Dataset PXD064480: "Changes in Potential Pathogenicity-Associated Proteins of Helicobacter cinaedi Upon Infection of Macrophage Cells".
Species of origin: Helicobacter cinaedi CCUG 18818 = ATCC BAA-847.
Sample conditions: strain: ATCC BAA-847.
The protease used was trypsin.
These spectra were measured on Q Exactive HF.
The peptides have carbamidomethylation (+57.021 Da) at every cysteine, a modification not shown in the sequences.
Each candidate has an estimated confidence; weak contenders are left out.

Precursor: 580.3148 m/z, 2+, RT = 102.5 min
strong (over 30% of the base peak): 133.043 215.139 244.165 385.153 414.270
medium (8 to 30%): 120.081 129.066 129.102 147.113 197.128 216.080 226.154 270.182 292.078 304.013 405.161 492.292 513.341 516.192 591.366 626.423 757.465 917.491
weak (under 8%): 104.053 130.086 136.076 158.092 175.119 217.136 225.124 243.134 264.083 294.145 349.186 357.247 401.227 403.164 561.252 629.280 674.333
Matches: {"EICMLVGLPK": "99%"}
Molecular formula: C51H90N12O14S2
Calculated monoisotopic mass: 1158.6141 Da
Precursor mass error: +0.8 ppm
Bond coverage: 8 of 9
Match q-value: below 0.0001
Neutral mass: 1158.615 Da
Residues the ladder does not order: E1-I2
What each peak is: 104.053 is Imm-M; 129.102 is y1-H2O+; 130.086 is y1-NH3+; 133.043 is Imm-C(cam); 147.113 is y1+; 215.139 is a2+; 225.124 is b2-H2O+; 226.154 is y2-H2O+; 243.134 is b2+; 244.165 is y2+; 264.083 is internal-CM-CO; 270.182 is internal-LVG; 292.078 is internal-CM; 357.247 is y3+; 385.153 is b3-H2O+; 403.164 is b3+; 405.161 is internal-ICM; 414.270 is y4+; 513.341 is y5+; 516.192 is b4-H2O+; 626.423 is y6+; 629.280 is b5-H2O+; 757.465 is y7+; 917.491 is y8+